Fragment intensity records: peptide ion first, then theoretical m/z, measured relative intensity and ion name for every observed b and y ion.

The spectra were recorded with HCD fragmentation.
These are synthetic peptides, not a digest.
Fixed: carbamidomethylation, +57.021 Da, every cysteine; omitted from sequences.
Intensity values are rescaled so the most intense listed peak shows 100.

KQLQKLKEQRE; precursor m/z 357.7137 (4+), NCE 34
(148.060, 14) y_1+
(257.161, 17) b_2+
(304.162, 31) y_2+
(345.182, 60) y_5++
(370.245, 31) b_3+
(391.231, 5) y_9+++
(401.725, 48) y_6++
(432.220, 71) y_3+
(433.917, 5) y_10+++
(465.772, 48) y_7++
(529.801, 10) y_8++
(561.263, 100) y_4+
(586.343, 5) y_9++
(689.358, 74) y_5+
(802.442, 33) y_6+

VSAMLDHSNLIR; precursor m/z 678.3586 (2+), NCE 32
(175.119, 50) y_1+
(187.108, 17) b_2+
(258.145, 25) b_3+
(370.214, 18) y_6++
(389.185, 13) b_4+
(427.728, 9) y_7++
(484.270, 35) y_8++
(515.330, 12) y_4+
(549.790, 46) y_9++
(585.308, 58) y_10++
(602.362, 38) y_5+
(628.824, 69) y_11++
(739.421, 91) y_6+
(854.448, 100) y_7+
(967.532, 69) y_8+
(1068.514, 7) b_10+
(1098.572, 23) y_9+
(1169.609, 25) y_10+
(1256.642, 13) y_11+

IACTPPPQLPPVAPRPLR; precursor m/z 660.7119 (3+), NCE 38
(175.119, 28) y_1+
(185.128, 22) b_2+
(345.159, 15) b_3+
(385.256, 7) y_3+
(453.288, 6) y_8++
(501.814, 69) y_9++
(558.356, 28) y_10++
(622.385, 19) y_11++
(638.410, 2) y_5+
(670.912, 100) y_12++
(709.447, 2) y_6+
(719.438, 87) y_13++
(767.964, 52) y_14++
(818.488, 8) y_15++
(898.504, 5) y_16++
(905.568, 8) y_8+
(934.022, 4) y_17++
(1002.621, 51) y_9+
(1115.705, 2) y_10+
(1340.816, 8) y_12+

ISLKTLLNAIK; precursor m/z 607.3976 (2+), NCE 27
(147.113, 66) y_1+
(201.123, 61) b_2+
(260.197, 39) y_2+
(314.207, 37) b_3+
(331.234, 7) y_3+
(442.284, 40) b_8++
(450.797, 23) y_8++
(477.803, 24) b_9++
(507.340, 62) y_9++
(543.350, 8) b_5+
(550.856, 95) y_10++
(558.361, 23) y_5+
(671.445, 22) y_6+
(769.518, 11) b_7+
(772.493, 100) y_7+
(900.588, 51) y_8+
(954.598, 53) b_9+
(1013.672, 11) y_9+
(1067.682, 31) b_10+

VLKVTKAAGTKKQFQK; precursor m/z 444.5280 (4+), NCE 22
(147.113, 4) y_1+
(213.160, 11) b_2+
(335.237, 5) b_6++
(339.700, 4) y_5++
(369.549, 9) y_10+++
(370.755, 4) b_7++
(409.271, 4) b_12+++
(445.930, 4) y_12+++
(478.952, 12) y_13+++
(482.782, 9) y_8++
(518.301, 18) y_9++
(521.651, 100) y_14+++
(543.666, 4) b_15+++
(553.819, 19) y_10++
(559.345, 51) y_15+++
(668.391, 4) y_12++
(669.466, 2) b_6+
(717.925, 5) y_13++

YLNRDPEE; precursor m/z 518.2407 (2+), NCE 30
(148.060, 34) y_1+
(277.155, 18) b_2+
(331.666, 7) b_5++
(374.156, 13) y_3+
(380.193, 8) b_6++
(436.709, 5) y_7++
(444.714, 6) b_7++
(489.183, 3) y_4+
(547.299, 10) b_4+
(645.284, 9) y_5+
(662.326, 32) b_5+
(759.327, 100) y_6+
(872.411, 30) y_7+
(888.421, 39) b_7+

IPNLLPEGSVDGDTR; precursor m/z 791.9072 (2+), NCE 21
(211.144, 2) b_2+
(276.167, 20) y_2+
(325.187, 11) b_3+
(438.271, 31) b_4+
(448.215, 6) y_4+
(516.733, 3) y_10++
(551.355, 59) b_5+
(573.275, 2) y_11++
(686.839, 2) y_13++
(735.365, 30) y_14++
(777.451, 2) b_7+
(806.364, 4) y_8+
(935.406, 1) y_9+
(1032.459, 100) y_10+
(1135.599, 3) b_11+
(1145.543, 12) y_11+
(1258.627, 3) y_12+
(1307.648, 10) b_13+
(1372.670, 3) y_13+

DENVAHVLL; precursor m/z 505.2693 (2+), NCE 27
(132.102, 66) y_1+
(245.077, 100) b_2+
(245.186, 41) y_2+
(333.646, 8) b_6++
(344.254, 3) y_3+
(359.120, 66) b_3+
(383.180, 13) b_7++
(383.235, 5) y_7++
(439.722, 9) b_8++
(458.188, 17) b_4+
(481.313, 20) y_4+
(529.225, 6) b_5+
(552.350, 82) y_5+
(651.419, 35) y_6+
(666.284, 36) b_6+
(765.353, 86) b_7+
(765.462, 86) y_7+
(878.437, 69) b_8+

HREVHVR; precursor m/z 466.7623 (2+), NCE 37
(175.119, 100) y_1+
(274.187, 12) y_2+
(294.167, 10) b_2+
(330.172, 33) b_5++
(379.706, 9) b_6++
(398.233, 11) y_6++
(411.246, 9) y_3+
(423.210, 7) b_3+
(510.315, 16) y_4+
(522.278, 11) b_4+
(639.357, 35) y_5+
(659.337, 34) b_5+
(758.406, 12) b_6+

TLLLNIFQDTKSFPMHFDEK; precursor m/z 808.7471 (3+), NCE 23
(215.139, 71) b_2+
(276.155, 21) y_2+
(328.223, 43) b_3+
(441.307, 14) b_4+
(452.205, 7) y_7++
(555.350, 7) b_5+
(668.434, 7) b_6+
(683.827, 7) y_11++
(805.369, 7) y_13++
(878.904, 43) y_14++
(903.403, 29) y_7+
(935.446, 21) y_15++
(992.467, 86) y_16++
(1049.009, 71) y_17++
(1075.043, 21) b_18++
(1105.551, 100) y_18++

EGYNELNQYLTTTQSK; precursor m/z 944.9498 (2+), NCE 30
(147.113, 7) y_1+
(187.071, 10) b_2+
(234.145, 31) y_2+
(350.135, 10) b_3+
(362.203, 22) y_3+
(463.251, 54) y_4+
(464.178, 14) b_4+
(564.299, 61) y_5+
(593.220, 18) b_5+
(665.346, 100) y_6+
(706.304, 9) b_6+
(778.430, 69) y_7+
(820.347, 5) b_7+
(941.494, 66) y_8+
(948.406, 6) b_8+
(1069.552, 32) y_9+
(1111.469, 4) b_9+
(1183.595, 83) y_10+
(1296.679, 40) y_11+
(1425.722, 13) y_12+
(1539.765, 6) y_13+

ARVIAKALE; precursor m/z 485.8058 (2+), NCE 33
(148.060, 32) y_1+
(228.146, 8) b_2+
(261.145, 49) y_2+
(320.219, 6) b_6++
(327.214, 6) b_3+
(332.182, 3) y_3+
(355.737, 76) b_7++
(412.279, 56) b_8++
(440.298, 19) b_4+
(460.277, 4) y_4+
(511.335, 53) b_5+
(531.314, 5) y_5+
(639.430, 100) b_6+
(644.398, 3) y_6+
(710.467, 80) b_7+
(743.466, 3) y_7+
(823.551, 6) b_8+

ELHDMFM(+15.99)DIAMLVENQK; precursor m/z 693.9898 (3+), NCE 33
(147.113, 7) y_1+
(275.171, 11) y_2+
(380.193, 12) b_3+
(387.168, 2) b_6++
(389.214, 43) y_3+
(431.229, 2) y_7++
(460.686, 10) b_7++
(495.220, 16) b_4+
(518.199, 24) b_8++
(518.257, 49) y_4+
(574.741, 11) b_9++
(610.260, 12) b_10++
(617.325, 100) y_5+
(626.260, 21) b_5+
(730.409, 74) y_6+
(773.329, 37) b_6+
(861.450, 63) y_7+
(920.364, 21) b_7+
(932.487, 80) y_8+
(1035.391, 87) b_8+
(1045.571, 2) y_9+
(1148.475, 13) b_9+
(1160.598, 2) y_10+
(1219.512, 26) b_10+
(1350.553, 7) b_11+

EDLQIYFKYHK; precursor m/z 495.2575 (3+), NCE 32
(147.113, 50) y_1+
(245.077, 21) b_2+
(284.172, 45) y_2+
(288.169, 7) y_4++
(361.703, 29) y_5++
(443.235, 100) y_6++
(447.235, 55) y_3+
(486.219, 2) b_4+
(499.777, 88) y_7++
(563.806, 38) y_8++
(575.330, 52) y_4+
(620.348, 21) y_9++
(677.861, 12) y_10++
(722.398, 79) y_5+
(885.462, 69) y_6+
(998.546, 24) y_7+